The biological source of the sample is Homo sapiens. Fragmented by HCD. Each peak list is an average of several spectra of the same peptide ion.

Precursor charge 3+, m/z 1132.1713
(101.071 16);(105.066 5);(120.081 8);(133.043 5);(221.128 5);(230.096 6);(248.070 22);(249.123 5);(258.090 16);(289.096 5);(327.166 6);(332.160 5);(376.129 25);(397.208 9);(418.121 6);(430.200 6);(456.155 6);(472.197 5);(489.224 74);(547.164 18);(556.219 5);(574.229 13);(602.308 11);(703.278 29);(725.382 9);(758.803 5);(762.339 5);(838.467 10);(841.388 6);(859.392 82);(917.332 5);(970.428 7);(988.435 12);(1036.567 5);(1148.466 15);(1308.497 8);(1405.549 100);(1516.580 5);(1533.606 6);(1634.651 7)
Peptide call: SC[+57.0215]QPTPGLETLNLTTFTQPC[+57.0215]C[+57.0215]EPC[+57.0215]LPRGC[+57.0215]
How sure: high, 99%
Molecular formula: C140H224N40O48S5
Backbone bonds with an ion: 15 of 28
Residues whose order the peaks leave open: S1-C2, P4-T5, P6-L8, T10-F16, P26-C29
Labelled peaks: 101.071 -> imm Q | 120.081 -> imm F | 133.043 -> imm C(cam) | 221.128 -> int TF-28 | 230.096 -> int PC[+57.0215]-28 | 248.070 -> b2 | 249.123 -> int TF | 258.090 -> int PC[+57.0215] | 289.096 -> int C[+57.0215]Q | 327.166 -> int QPT | 376.129 -> b3 | 397.208 -> int PGLE | 418.121 -> int PC[+57.0215]C[+57.0215] | 430.200 -> y7^2 | 456.155 -> b4-17 | 472.197 -> y4-17 | 489.224 -> y4 | 547.164 -> int PC[+57.0215]C[+57.0215]E | 556.219 -> b5-18 | 574.229 -> b5 | 602.308 -> y5 | 703.278 -> y11^2 | 762.339 -> y6 | 841.388 -> b8 | 859.392 -> y7 | 970.428 -> b9 | 988.435 -> y8 | 1148.466 -> y9 | 1308.497 -> y10 | 1405.549 -> y11 | 1516.580 -> y12-17 | 1533.606 -> y12 | 1634.651 -> y13